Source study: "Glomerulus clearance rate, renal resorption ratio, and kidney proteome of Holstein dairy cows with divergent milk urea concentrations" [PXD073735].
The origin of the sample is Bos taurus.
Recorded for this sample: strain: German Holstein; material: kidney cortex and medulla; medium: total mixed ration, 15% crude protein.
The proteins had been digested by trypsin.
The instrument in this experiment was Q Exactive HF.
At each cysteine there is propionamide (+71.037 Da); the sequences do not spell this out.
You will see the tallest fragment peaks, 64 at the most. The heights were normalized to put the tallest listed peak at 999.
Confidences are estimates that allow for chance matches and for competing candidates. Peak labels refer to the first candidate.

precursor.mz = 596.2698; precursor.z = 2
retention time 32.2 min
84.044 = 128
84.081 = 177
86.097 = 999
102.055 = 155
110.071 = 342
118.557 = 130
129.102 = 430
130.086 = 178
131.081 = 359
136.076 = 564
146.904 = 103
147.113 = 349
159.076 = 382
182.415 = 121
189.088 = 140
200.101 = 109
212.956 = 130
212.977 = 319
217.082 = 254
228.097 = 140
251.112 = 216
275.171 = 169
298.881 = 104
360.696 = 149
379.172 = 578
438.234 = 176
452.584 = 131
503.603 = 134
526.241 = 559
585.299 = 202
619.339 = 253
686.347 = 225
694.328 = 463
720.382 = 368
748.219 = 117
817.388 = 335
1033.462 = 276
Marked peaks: y1 +K 147.113; y2 +Q 275.171; y3 +Y 438.234; y4 +F 585.299; y5 +T 686.347; y6 +M 817.388; y8 +SE 1033.462; b2 +AS 159.076; y1-18 129.102; y1-17 130.086; b3-18 228.097; a2 131.081; imm. E-18 84.044; imm. K-17 84.081; imm. E 102.055; imm. Y 136.076
Peptide call: ASSEMTFYQK (confidence 99%)
Modifications: none | Molecular formula: C52H78N12O18S | Monoisotopic mass: 1190.5278 Da | Precursor error: -2.3 ppm | Share of listed intensity explained: 43% | Protein: Mitochondrial inner membrane protein OXA1L (OXA1L, Q3SYV3) | Location: 198-207